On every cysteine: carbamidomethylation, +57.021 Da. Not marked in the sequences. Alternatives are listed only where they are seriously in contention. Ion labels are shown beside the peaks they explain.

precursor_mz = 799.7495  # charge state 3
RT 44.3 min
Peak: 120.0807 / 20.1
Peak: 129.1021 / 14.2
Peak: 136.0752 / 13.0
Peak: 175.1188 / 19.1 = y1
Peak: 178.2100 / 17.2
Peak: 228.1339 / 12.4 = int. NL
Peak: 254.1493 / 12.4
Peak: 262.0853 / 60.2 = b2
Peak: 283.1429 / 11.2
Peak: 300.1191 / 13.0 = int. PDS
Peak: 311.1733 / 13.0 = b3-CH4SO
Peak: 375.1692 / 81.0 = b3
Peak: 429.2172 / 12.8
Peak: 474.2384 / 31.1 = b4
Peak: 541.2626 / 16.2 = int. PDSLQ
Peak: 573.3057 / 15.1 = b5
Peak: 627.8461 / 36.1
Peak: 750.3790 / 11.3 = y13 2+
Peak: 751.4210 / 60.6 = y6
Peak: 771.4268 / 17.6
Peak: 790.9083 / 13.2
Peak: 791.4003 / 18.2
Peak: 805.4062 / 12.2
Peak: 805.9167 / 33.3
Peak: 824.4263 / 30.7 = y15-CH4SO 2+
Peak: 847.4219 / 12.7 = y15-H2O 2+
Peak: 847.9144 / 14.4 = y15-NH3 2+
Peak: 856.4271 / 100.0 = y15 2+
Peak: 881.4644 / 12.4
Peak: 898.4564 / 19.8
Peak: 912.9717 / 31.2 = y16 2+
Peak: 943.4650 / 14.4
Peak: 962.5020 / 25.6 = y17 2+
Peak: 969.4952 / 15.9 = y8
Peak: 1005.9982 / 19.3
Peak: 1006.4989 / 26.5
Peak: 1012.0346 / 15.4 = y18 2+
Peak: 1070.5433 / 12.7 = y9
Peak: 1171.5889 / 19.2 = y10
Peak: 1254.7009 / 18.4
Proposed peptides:
#1 M[Oxidation]NLVVIPDSLQTTAM[Oxidation]PQTLHR (prob. 0.99)
Calculated monoisotopic mass: 2396.2192 Da
Explained intensity: 64%
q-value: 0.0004
Measured neutral mass: 2396.227 Da
Stretches of unproven order: M1-N2, P7-D8, S9-Q11, A14-M15, P16-H20

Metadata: Measured on Orbitrap Fusion ETD (HCD). Source: synthetic peptides.